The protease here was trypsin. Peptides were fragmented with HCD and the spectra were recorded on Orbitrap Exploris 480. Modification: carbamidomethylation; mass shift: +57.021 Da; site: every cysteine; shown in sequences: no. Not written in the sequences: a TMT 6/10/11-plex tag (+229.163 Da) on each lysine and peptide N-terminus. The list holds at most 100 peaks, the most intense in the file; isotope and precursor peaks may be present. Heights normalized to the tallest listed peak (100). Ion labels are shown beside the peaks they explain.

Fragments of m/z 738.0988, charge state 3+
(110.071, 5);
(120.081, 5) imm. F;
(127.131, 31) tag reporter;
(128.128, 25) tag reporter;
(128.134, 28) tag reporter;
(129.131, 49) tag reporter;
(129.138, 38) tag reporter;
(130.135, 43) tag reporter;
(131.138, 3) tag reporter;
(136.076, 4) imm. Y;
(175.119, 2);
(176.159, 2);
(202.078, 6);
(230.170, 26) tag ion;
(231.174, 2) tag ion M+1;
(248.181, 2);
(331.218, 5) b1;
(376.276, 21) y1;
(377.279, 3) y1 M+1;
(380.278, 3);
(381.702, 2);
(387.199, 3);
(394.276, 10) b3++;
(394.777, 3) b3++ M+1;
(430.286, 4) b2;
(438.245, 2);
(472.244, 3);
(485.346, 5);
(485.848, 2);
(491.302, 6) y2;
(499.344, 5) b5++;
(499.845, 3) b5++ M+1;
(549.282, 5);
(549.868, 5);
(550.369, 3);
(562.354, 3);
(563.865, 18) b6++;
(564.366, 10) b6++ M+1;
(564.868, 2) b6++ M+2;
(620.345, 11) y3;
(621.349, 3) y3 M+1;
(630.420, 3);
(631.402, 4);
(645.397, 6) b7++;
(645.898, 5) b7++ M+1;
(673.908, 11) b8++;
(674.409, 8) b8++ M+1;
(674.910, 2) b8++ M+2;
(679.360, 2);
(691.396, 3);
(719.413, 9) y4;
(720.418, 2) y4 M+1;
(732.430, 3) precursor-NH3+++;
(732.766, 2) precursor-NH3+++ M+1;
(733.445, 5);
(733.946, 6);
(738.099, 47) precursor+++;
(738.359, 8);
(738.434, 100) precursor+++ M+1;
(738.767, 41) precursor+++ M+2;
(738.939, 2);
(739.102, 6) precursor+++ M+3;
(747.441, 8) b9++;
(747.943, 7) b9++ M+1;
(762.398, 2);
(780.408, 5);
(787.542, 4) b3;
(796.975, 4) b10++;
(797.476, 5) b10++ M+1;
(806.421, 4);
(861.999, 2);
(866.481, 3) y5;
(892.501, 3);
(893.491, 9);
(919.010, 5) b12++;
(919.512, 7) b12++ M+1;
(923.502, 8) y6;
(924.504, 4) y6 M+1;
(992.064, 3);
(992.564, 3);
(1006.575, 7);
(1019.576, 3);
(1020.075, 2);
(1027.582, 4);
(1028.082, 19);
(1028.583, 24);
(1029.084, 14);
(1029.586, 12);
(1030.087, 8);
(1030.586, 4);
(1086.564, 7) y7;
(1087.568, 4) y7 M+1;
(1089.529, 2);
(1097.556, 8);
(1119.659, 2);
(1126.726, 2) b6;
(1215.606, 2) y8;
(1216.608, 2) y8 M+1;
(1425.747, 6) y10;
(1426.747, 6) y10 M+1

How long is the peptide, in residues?
13 residues long.

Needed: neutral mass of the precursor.
Neutral mass = 3 × (m/z − 1.00728) = 2211.275 Da.

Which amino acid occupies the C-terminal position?
Lysine [K].

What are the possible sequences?
TVKPLEYGFVEDK
P(correct): 0.99
Lower-ranked matches: none close